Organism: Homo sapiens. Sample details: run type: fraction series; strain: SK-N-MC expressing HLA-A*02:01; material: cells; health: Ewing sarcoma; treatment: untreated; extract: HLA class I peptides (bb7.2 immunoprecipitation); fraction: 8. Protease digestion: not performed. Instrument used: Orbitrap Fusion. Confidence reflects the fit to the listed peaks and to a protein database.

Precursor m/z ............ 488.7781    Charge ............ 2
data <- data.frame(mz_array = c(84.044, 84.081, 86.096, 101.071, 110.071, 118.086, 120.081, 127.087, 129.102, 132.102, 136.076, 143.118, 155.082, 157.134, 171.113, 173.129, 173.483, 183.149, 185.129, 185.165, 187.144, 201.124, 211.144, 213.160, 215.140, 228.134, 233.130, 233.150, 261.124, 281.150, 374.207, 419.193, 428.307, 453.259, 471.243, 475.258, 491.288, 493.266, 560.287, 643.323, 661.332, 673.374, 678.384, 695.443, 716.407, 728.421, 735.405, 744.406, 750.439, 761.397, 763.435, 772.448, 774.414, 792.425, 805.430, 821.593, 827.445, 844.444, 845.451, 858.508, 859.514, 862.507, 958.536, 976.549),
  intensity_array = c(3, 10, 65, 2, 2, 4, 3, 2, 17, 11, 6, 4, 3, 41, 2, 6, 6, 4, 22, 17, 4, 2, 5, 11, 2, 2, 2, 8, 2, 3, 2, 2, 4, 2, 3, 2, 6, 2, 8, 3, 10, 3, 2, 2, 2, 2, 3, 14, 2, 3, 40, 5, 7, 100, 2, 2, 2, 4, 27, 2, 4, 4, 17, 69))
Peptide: ALGGKGPYTL
Confidence: 99%
Mods: none | Calculated monoisotopic mass: 975.5389 Da | Error: +2.8 ppm | Share of listed intensity explained: 66% | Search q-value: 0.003 | Protein's organism: Homo sapiens | Precursor neutral mass: 975.542 Da
Fragment matches: 84.081 imm(K-NH3); 86.096 imm(L/I); 127.087 internal-GP-CO; 132.102 y1; 136.076 imm(Y); 143.118 internal-LG-CO; 155.082 internal-GP; 157.134 a2; 171.113 internal-LG; 185.129 b2; 215.140 y2-H2O; 228.134 internal-LGG; 233.130 internal-PY-CO; 233.150 y2; 261.124 internal-PY; 419.193 internal-GPYT; 453.259 y9++; 475.258 y4-H2O; 493.266 y4; 678.384 y6; 716.407 a8; 735.405 y7; 744.406 b8; 774.414 y8-H2O; 792.425 y8; 827.445 b9-H2O; 845.451 b9; 976.549 precursor